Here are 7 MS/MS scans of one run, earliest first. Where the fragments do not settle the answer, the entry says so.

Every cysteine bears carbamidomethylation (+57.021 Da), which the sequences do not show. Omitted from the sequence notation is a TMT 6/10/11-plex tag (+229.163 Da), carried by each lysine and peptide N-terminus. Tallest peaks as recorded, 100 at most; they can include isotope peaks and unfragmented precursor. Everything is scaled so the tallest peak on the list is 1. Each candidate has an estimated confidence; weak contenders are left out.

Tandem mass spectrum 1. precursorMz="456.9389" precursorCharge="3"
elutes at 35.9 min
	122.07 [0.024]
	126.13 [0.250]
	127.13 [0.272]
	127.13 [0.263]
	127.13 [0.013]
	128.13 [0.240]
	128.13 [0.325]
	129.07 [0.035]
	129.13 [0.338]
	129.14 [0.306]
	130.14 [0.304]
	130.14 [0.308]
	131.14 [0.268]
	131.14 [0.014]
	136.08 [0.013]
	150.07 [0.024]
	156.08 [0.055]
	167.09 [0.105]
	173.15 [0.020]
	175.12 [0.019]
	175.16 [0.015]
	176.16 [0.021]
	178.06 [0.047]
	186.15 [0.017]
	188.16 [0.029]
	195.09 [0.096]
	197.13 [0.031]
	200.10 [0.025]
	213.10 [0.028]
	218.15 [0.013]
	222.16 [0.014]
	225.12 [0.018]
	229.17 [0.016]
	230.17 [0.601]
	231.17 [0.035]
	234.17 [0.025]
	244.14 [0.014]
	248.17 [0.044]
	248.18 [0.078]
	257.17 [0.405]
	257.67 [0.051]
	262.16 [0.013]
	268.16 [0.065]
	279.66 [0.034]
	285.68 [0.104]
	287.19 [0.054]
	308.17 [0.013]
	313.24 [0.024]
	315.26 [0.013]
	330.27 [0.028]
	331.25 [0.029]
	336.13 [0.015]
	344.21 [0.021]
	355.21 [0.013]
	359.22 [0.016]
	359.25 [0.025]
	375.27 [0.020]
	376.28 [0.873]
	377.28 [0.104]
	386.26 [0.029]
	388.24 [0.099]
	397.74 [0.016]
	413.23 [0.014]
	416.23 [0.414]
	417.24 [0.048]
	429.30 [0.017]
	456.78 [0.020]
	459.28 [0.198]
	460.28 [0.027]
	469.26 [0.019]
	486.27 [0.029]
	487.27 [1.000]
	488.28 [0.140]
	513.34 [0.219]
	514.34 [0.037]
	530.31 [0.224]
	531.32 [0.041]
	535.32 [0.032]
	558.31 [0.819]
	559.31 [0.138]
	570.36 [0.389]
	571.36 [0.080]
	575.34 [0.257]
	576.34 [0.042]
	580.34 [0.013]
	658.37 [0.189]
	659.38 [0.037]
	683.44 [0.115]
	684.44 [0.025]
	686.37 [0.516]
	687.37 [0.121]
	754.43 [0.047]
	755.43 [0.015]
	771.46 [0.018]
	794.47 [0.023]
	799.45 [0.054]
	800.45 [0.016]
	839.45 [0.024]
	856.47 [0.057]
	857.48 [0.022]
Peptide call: GEAAQLGHK
Certainty: 0.99
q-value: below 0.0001
Labelled peaks: 376.28 = y1, 513.34 = y2, 257.17 = y2 2+, 570.36 = y3, 285.68 = y3 2+, 683.44 = y4, 287.19 = b1, 416.23 = b2, 487.27 = b3, 558.31 = b4, 686.37 = b5, 799.45 = b6, 856.47 = b7, 359.25 = y1-NH3, 794.47 = y5-NH3, 397.74 = y5-NH3 2+, 469.26 = b3-H2O, 839.45 = b7-NH3, 388.24 = a2, 459.28 = a3, 530.31 = a4, 658.37 = a5, 771.46 = a6, 167.09 = int. GH-CO, 195.09 = int. GH, 200.10 = int. AQ, 308.17 = int. LGH, 230.17 = intact tag, 126.13 = reporter ion, 127.13 = reporter ion, 127.13 = reporter ion, 127.13 = reporter ion, 128.13 = reporter ion, 128.13 = reporter ion, 129.13 = reporter ion, 129.14 = reporter ion, 130.14 = reporter ion, 130.14 = reporter ion, 131.14 = reporter ion, 131.14 = reporter ion, 231.17 = intact tag isotope, 257.67 = y2 2+ isotope, 377.28 = y1 isotope, 417.24 = b2 isotope, 460.28 = a3 isotope, 488.28 = b3 isotope, 514.34 = y2 isotope, 531.32 = a4 isotope, 559.31 = b4 isotope, 571.36 = y3 isotope, 659.38 = a5 isotope, 684.44 = y4 isotope, 687.37 = b5 isotope, 800.45 = b6 isotope, 857.48 = b7 isotope

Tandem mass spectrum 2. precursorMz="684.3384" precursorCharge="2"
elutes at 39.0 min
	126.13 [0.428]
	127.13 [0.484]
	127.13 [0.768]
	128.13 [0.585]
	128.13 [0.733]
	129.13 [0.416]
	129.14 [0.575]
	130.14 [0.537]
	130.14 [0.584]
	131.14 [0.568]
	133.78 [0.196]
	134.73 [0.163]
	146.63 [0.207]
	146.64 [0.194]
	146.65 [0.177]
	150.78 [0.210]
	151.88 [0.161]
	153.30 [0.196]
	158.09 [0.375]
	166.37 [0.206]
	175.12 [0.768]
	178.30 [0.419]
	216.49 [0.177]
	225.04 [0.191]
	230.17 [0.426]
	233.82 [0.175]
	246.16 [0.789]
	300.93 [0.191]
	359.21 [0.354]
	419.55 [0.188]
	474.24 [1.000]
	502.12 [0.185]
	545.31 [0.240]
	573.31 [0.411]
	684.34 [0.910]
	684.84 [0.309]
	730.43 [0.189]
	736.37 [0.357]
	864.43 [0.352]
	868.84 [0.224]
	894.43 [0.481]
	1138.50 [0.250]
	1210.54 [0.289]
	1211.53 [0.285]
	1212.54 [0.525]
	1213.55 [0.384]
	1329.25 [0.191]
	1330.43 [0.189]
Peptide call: EDVYQEEAR
Certainty: 0.99
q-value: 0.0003
Labelled peaks: 175.12 = y1, 246.16 = y2, 894.43 = y7, 359.21 = b1, 474.24 = b2, 573.31 = b3, 736.37 = b4, 864.43 = b5, 158.09 = y1-NH3, 545.31 = a3, 684.34 = parent 2+, 230.17 = intact tag, 126.13 = reporter ion, 127.13 = reporter ion, 127.13 = reporter ion, 128.13 = reporter ion, 128.13 = reporter ion, 129.13 = reporter ion, 129.14 = reporter ion, 130.14 = reporter ion, 130.14 = reporter ion, 131.14 = reporter ion, 684.84 = parent 2+ isotope

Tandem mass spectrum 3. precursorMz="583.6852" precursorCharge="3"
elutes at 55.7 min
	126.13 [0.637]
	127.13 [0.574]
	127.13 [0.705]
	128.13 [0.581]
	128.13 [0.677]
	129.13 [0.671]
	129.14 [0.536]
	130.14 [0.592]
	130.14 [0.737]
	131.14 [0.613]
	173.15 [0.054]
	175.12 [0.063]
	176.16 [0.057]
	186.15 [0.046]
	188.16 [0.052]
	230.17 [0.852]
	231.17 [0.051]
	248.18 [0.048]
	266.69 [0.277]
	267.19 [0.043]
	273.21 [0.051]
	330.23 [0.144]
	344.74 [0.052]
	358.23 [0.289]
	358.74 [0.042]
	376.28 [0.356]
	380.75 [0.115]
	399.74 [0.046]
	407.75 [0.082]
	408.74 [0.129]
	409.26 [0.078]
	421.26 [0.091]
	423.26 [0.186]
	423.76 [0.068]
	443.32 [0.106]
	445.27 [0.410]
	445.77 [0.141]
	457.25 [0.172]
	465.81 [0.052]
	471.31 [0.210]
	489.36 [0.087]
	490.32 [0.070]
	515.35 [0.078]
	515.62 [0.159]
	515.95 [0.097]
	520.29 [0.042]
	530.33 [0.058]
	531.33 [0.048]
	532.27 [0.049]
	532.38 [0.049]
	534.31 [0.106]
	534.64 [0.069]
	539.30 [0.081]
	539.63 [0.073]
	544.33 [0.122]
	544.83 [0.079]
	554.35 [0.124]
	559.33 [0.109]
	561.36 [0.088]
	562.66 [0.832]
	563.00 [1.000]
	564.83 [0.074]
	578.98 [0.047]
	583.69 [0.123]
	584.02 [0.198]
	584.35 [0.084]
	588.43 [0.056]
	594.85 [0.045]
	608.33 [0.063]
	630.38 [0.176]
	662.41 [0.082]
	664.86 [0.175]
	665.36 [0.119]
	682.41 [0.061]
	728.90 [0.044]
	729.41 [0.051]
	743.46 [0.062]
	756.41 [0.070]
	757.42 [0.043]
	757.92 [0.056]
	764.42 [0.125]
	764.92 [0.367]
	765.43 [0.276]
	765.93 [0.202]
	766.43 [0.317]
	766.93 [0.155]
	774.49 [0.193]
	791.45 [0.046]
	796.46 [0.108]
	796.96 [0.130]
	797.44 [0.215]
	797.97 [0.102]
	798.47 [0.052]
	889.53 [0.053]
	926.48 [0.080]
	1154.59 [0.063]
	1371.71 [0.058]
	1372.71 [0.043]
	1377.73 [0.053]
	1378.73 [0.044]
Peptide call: KEELETANK
Certainty: 0.90
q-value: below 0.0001
Labelled peaks: 376.28 = y1, 490.32 = y2, 561.36 = y3, 662.41 = y4, 791.45 = y5, 358.74 = b2 2+, 423.26 = b3 2+, 544.33 = b5 2+, 594.85 = b6 2+, 583.69 = parent 3+, 230.17 = intact tag, 126.13 = reporter ion, 127.13 = reporter ion, 127.13 = reporter ion, 128.13 = reporter ion, 128.13 = reporter ion, 129.13 = reporter ion, 129.14 = reporter ion, 130.14 = reporter ion, 130.14 = reporter ion, 131.14 = reporter ion, 231.17 = intact tag isotope, 423.76 = b3 2+ isotope, 544.83 = b5 2+ isotope, 584.02 = parent 3+ isotope, 584.35 = parent 3+ 2nd isotope
Another precursor seems to contribute: TVEM[+15.9949]RDGEVIK [z=3] - 489.36 = y2, 559.33 = b3, 588.43 = y3, 774.49 = y5, 889.53 = y6

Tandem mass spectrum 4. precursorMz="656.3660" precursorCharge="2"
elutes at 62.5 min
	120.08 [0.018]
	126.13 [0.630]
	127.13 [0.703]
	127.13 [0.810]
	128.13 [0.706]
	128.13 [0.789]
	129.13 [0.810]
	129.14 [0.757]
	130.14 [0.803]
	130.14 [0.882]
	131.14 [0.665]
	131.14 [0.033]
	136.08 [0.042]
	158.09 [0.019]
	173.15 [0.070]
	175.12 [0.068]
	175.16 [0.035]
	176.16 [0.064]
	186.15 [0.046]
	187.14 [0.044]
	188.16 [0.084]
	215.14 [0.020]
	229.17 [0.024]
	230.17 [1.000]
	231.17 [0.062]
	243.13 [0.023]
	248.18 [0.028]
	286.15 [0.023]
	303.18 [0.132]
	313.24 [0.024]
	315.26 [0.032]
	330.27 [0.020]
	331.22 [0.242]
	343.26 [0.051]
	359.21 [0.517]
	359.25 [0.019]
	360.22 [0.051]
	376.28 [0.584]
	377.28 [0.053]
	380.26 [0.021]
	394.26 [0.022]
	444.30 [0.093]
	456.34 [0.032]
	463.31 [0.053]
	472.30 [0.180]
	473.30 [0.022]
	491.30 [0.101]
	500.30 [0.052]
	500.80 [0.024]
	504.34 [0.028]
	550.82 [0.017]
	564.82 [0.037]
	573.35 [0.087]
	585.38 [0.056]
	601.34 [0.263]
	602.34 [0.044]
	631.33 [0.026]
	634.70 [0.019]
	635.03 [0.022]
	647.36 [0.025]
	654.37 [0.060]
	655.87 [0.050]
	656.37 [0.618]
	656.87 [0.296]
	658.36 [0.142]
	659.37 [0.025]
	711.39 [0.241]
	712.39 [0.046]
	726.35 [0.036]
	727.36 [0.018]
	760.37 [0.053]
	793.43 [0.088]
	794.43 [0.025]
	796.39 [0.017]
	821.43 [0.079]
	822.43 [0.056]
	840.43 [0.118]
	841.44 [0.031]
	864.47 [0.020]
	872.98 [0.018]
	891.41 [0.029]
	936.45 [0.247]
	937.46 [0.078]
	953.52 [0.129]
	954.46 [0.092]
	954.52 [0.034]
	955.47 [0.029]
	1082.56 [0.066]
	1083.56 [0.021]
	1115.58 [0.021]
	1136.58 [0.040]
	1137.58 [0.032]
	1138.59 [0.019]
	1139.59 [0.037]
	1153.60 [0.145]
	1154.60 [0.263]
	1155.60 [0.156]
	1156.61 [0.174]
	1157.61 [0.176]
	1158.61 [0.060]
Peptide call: ELEGYDK
Certainty: 0.99
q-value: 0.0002
Labelled peaks: 376.28 = y1, 491.30 = y2, 654.37 = y3, 711.39 = y4, 840.43 = y5, 953.52 = y6, 359.21 = b1, 472.30 = b2, 601.34 = b3, 658.36 = b4, 821.43 = b5, 936.45 = b6, 359.25 = y1-NH3, 331.22 = a1, 444.30 = a2, 573.35 = a3, 793.43 = a5, 647.36 = parent-H2O 2+, 656.37 = parent 2+, 215.14 = int. LE-CO, 243.13 = int. LE, 136.08 = imm(Y), 230.17 = intact tag, 126.13 = reporter ion, 127.13 = reporter ion, 127.13 = reporter ion, 128.13 = reporter ion, 128.13 = reporter ion, 129.13 = reporter ion, 129.14 = reporter ion, 130.14 = reporter ion, 130.14 = reporter ion, 131.14 = reporter ion, 131.14 = reporter ion, 231.17 = intact tag isotope, 360.22 = b1 isotope, 377.28 = y1 isotope, 473.30 = b2 isotope, 602.34 = b3 isotope, 656.87 = parent 2+ isotope, 659.37 = b4 isotope, 712.39 = y4 isotope, 794.43 = a5 isotope, 822.43 = b5 isotope, 841.44 = y5 isotope, 937.46 = b6 isotope, 954.52 = y6 isotope

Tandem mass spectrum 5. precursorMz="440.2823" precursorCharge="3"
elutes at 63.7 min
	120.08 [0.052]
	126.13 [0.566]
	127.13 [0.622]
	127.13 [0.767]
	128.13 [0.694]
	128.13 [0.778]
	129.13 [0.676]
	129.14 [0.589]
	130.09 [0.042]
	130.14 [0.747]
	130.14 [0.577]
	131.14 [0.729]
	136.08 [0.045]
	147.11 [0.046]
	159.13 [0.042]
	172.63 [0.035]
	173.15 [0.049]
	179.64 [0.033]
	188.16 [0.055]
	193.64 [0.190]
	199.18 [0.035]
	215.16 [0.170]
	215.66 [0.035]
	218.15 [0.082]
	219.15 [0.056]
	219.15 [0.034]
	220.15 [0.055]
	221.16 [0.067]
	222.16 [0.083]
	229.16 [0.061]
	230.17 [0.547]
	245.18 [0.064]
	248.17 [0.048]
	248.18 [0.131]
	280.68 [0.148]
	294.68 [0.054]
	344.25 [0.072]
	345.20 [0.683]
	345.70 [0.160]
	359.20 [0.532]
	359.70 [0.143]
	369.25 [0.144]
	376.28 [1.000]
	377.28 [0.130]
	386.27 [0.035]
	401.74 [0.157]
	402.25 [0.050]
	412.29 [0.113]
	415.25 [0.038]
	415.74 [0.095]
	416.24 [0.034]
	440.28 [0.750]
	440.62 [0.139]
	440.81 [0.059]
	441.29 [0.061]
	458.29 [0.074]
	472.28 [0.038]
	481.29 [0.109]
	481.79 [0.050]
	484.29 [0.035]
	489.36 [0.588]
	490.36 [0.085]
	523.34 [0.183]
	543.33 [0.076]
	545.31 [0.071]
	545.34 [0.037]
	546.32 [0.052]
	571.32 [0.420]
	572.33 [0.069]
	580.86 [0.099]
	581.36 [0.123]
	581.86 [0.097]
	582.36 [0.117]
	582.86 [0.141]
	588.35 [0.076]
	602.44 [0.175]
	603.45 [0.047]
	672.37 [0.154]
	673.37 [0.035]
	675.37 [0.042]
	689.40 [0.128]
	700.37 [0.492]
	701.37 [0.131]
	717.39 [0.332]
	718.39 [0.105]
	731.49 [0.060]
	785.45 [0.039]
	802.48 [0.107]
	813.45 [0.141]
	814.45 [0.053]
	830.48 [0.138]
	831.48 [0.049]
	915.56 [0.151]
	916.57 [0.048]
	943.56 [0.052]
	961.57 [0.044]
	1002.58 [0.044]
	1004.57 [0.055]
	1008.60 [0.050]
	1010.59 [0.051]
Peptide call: RAMEILK
Certainty: 0.70
Competing matches: RAMELLK, probability 0.30
Labelled peaks (best match): 376.28 = y1, 489.36 = y2, 245.18 = y2 2+, 602.44 = y3, 731.49 = y4, 386.27 = b1, 193.64 = b1 2+, 229.16 = b2 2+, 588.35 = b3, 294.68 = b3 2+, 717.39 = b4, 359.20 = b4 2+, 830.48 = b5, 415.74 = b5 2+, 943.56 = b6, 472.28 = b6 2+, 571.32 = b3-NH3, 700.37 = b4-NH3, 813.45 = b5-NH3, 689.40 = a4, 802.48 = a5, 915.56 = a6, 440.28 = parent 3+, 230.17 = intact tag, 126.13 = reporter ion, 127.13 = reporter ion, 127.13 = reporter ion, 128.13 = reporter ion, 128.13 = reporter ion, 129.13 = reporter ion, 129.14 = reporter ion, 130.14 = reporter ion, 130.14 = reporter ion, 131.14 = reporter ion, 359.70 = b4 2+ isotope, 377.28 = y1 isotope, 416.24 = b5 2+ isotope, 440.62 = parent 3+ isotope, 490.36 = y2 isotope, 572.33 = b3-NH3 isotope, 603.45 = y3 isotope, 701.37 = b4-NH3 isotope, 718.39 = b4 isotope, 814.45 = b5-NH3 isotope, 831.48 = b5 isotope, 916.57 = a6 isotope

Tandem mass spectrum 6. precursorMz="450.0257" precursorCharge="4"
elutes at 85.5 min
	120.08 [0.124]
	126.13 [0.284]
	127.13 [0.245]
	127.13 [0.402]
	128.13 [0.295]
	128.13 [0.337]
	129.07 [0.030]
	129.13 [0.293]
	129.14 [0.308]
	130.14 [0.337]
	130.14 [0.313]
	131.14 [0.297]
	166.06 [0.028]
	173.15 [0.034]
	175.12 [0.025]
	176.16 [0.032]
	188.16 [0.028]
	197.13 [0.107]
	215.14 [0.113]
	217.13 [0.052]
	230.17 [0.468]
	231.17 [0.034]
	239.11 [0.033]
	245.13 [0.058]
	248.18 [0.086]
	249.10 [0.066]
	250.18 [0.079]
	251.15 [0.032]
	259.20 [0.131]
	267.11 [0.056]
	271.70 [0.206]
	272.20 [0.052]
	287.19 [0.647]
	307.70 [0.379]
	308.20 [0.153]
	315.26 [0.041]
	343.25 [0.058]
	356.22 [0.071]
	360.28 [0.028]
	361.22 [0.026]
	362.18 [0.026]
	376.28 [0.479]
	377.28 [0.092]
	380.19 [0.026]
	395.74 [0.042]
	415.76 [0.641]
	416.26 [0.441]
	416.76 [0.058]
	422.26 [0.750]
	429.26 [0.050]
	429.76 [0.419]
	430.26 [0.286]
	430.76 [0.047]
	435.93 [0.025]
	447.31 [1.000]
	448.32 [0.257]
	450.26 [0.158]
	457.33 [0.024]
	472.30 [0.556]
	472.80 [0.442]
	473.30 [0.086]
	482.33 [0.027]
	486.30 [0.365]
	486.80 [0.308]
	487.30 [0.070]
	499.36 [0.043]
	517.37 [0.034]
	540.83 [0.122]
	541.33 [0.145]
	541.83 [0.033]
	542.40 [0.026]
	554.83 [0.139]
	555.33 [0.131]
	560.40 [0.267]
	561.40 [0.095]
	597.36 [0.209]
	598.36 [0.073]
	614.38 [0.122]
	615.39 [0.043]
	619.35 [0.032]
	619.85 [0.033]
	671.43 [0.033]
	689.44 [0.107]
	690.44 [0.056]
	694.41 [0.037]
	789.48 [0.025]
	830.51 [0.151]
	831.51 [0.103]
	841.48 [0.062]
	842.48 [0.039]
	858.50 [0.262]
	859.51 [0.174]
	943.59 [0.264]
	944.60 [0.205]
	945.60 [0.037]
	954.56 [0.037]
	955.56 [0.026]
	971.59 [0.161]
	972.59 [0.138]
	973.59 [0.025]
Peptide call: IRDPFIHEIAK
Certainty: 0.99
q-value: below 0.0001
Labelled peaks: 376.28 = y1, 447.31 = y2, 560.40 = y3, 689.44 = y4, 343.25 = b1, 499.36 = b2, 250.18 = b2 2+, 614.38 = b3, 307.70 = b3 2+, 356.22 = b4 2+, 858.50 = b5, 429.76 = b5 2+, 971.59 = b6, 486.30 = b6 2+, 554.83 = b7 2+, 619.35 = b8 2+, 671.43 = y4-H2O, 482.33 = b2-NH3, 597.36 = b3-NH3, 694.41 = b4-NH3, 841.48 = b5-NH3, 954.56 = b6-NH3, 315.26 = a1, 830.51 = a5, 943.59 = a6, 217.13 = int. PF-CO, 239.11 = int. HE-CO, 245.13 = int. PF, 249.10 = int. HE-H2O, 251.15 = int. IH, 267.11 = int. HE, 362.18 = int. IHE-H2O, 380.19 = int. IHE, 120.08 = imm(F), 230.17 = intact tag, 126.13 = reporter ion, 127.13 = reporter ion, 127.13 = reporter ion, 128.13 = reporter ion, 128.13 = reporter ion, 129.13 = reporter ion, 129.14 = reporter ion, 130.14 = reporter ion, 130.14 = reporter ion, 131.14 = reporter ion, 231.17 = intact tag isotope, 308.20 = b3 2+ isotope, 377.28 = y1 isotope, 430.26 = b5 2+ isotope, 430.76 = b5 2+ 2nd isotope, 448.32 = y2 isotope, 486.80 = b6 2+ isotope, 487.30 = b6 2+ 2nd isotope, 555.33 = b7 2+ isotope, 561.40 = y3 isotope, 598.36 = b3-NH3 isotope, 615.39 = b3 isotope, 619.85 = b8 2+ isotope, 690.44 = y4 isotope, 831.51 = a5 isotope, 842.48 = b5-NH3 isotope, 859.51 = b5 isotope, 944.60 = a6 isotope, 945.60 = a6 2nd isotope, 955.56 = b6-NH3 isotope, 972.59 = b6 isotope, 973.59 = b6 2nd isotope

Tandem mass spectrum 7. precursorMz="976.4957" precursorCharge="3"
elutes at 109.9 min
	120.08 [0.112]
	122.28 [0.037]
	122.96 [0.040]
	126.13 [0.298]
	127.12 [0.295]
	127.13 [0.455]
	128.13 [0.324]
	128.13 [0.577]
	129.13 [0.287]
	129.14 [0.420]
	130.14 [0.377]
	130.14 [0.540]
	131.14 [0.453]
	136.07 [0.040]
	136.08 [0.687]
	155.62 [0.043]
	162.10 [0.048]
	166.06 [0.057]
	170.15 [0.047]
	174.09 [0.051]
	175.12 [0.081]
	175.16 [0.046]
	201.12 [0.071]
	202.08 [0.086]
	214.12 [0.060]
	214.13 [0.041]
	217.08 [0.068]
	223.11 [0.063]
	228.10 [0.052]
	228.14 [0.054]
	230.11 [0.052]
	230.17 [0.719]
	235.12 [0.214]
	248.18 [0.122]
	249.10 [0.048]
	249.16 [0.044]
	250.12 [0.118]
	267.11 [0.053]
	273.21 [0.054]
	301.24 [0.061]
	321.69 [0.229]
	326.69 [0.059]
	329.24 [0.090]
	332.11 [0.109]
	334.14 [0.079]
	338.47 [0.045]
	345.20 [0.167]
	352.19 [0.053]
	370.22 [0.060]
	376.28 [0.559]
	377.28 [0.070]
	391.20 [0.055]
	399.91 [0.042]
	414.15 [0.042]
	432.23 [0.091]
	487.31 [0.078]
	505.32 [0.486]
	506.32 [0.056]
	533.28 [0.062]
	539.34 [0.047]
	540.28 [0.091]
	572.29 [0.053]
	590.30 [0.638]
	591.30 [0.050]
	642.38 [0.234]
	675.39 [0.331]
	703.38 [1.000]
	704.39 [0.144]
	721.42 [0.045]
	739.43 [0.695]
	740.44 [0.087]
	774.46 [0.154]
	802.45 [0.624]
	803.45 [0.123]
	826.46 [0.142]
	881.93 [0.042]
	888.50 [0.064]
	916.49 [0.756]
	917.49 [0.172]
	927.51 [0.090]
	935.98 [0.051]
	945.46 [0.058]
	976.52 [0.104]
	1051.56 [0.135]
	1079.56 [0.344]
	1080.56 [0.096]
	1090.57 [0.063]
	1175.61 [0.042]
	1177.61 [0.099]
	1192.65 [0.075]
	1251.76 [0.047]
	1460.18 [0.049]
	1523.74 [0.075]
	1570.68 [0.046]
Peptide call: DSTGLVNYLTDDLNSYTSPHEK
Certainty: 0.99
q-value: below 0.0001
Labelled peaks: 376.28 = y1, 505.32 = y2, 642.38 = y3, 321.69 = y3 2+, 739.43 = y4, 370.22 = y4 2+, 826.46 = y5, 927.51 = y6, 1090.57 = y7, 1177.61 = y8, 345.20 = b1, 432.23 = b2, 533.28 = b3, 590.30 = b4, 703.38 = b5, 802.45 = b6, 916.49 = b7, 1079.56 = b8, 1192.65 = b9, 1523.74 = b12, 487.31 = y2-H2O, 721.42 = y4-H2O, 572.29 = b4-H2O, 1175.61 = b9-NH3, 675.39 = a5, 774.46 = a6, 888.50 = a7, 1051.56 = a8, 174.09 = int. NS-CO, 202.08 = int. NS, 214.12 = int. VN, 217.08 = int. TD, 228.14 = int. LN, 235.12 = int. PH, 249.10 = int. HE-H2O, 267.11 = int. HE, 332.11 = int. TDD, 391.20 = int. NYL, 136.08 = imm(Y), 230.17 = intact tag, 126.13 = reporter ion, 127.12 = reporter ion, 127.13 = reporter ion, 128.13 = reporter ion, 128.13 = reporter ion, 129.13 = reporter ion, 129.14 = reporter ion, 130.14 = reporter ion, 130.14 = reporter ion, 131.14 = reporter ion, 377.28 = y1 isotope, 506.32 = y2 isotope, 591.30 = b4 isotope, 704.39 = b5 isotope, 740.44 = y4 isotope, 803.45 = b6 isotope, 917.49 = b7 isotope, 1080.56 = b8 isotope

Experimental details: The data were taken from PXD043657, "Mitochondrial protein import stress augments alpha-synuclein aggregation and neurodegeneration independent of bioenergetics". The sample was obtained from Mus musculus. Triton X-100 insoluble spinal cord fraction, EasyPep trypsin/Lys-C digestion, TMT labelling, pooled, high-pH reversed-phase fractionation into 8 fractions, 135 min nanoLC gradient, Orbitrap Fusion Lumos, MS2 at 50k resolution. The sample: material: spinal cord, Triton X-100 insoluble fraction; extract: 0.5% Triton X-100 insoluble fraction. Protease for the digest: trypsin. MS used: Orbitrap Fusion Lumos.